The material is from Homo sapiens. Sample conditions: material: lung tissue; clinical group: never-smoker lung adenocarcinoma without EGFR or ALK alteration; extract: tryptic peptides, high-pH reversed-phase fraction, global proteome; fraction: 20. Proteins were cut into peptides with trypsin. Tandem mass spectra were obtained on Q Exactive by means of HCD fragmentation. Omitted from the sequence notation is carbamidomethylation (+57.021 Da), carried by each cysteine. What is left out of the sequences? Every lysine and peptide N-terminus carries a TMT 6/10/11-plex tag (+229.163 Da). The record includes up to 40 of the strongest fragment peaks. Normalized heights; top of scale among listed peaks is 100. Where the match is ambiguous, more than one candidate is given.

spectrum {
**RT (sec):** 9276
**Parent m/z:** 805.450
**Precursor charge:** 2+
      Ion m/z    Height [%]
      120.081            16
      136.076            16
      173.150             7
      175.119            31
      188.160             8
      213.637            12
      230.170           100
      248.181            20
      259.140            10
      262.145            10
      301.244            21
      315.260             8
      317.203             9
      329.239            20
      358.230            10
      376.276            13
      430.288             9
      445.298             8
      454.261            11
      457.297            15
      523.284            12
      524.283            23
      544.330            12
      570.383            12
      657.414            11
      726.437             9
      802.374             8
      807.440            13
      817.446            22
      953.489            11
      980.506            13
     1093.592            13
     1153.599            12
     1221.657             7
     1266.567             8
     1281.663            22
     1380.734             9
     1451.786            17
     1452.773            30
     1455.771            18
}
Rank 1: VQSLCYLQLTR, probability 99%
Modifications: only the fixed ones | Elemental formula: C68[13C]4H121N18[15N]O20S | Monoisotopic mass: 1608.8861 Da | Explained intensity: 53% | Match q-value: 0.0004 | Protein match: WD repeat and FYVE domain-containing protein 1 (WDFY1, Q8IWB7) | Organism: Homo sapiens | Residues the ladder does not order: L9-T10
Labelled peaks: y1 175.119 | y7 953.489 | y9 1153.599 | y10 1281.663 | b1 329.239 | b2 457.297 | b3 544.330 | b4 657.414 | b5 817.446 | b6 980.506 | b7 1093.592 | b8 1221.657 | y2-NH3 259.140 | a1 301.244 | Y immonium 136.076 | intact tag 230.170